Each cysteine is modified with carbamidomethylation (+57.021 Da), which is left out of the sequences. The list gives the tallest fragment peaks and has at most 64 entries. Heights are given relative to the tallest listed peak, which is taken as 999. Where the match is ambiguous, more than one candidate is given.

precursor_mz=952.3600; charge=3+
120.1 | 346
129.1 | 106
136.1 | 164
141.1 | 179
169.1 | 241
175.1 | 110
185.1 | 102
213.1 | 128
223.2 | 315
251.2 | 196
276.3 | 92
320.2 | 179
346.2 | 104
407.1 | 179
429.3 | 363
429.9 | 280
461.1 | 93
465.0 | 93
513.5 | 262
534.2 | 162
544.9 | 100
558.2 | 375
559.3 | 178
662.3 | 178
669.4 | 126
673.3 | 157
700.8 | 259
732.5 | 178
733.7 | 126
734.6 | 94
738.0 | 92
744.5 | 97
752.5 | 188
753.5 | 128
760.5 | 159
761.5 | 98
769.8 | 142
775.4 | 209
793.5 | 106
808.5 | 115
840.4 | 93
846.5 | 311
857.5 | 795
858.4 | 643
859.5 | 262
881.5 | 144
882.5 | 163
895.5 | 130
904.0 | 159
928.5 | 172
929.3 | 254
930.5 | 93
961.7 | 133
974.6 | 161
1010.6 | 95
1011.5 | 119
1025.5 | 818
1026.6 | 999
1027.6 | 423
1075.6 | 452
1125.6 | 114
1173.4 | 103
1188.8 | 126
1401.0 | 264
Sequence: SYS(ph)RFEEEDDDDDFPAPSDGYYR
Conf.: 0.80
Other candidates: S(ph)YSRFEEEDDDDDFPAPSDGYYR (0.15)
Measured neutral mass: 2854.058 Da
Peak labels, taking the likeliest candidate: imm. F 120.1, imm. Y 136.1, y1 175.1, a2 223.2, b2 251.2, b3-H3PO4 or y2-H2O 320.2, y7^2 429.3, y8^2 465.0, y9^2 513.5, y4 558.2, y4 M+1 559.3, y5 673.3, b6-H3PO4 752.5, y6 760.5, y6 M+1 761.5, b13-H3PO4^2 793.5, y7-NH3 840.4, y7 857.5, b7-H3PO4 881.5, y8 928.5, b8-H3PO4 1010.6, y9 1025.5, b9-H3PO4 1125.6

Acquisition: Sample source (organism): Homo sapiens. Sample details: material: fresh frozen brain tissue; clinical group: glioblastoma multiforme. For these measurements the instrument was Orbitrap Fusion Lumos. Expect fragment mass errors of up to 0.5 m/z.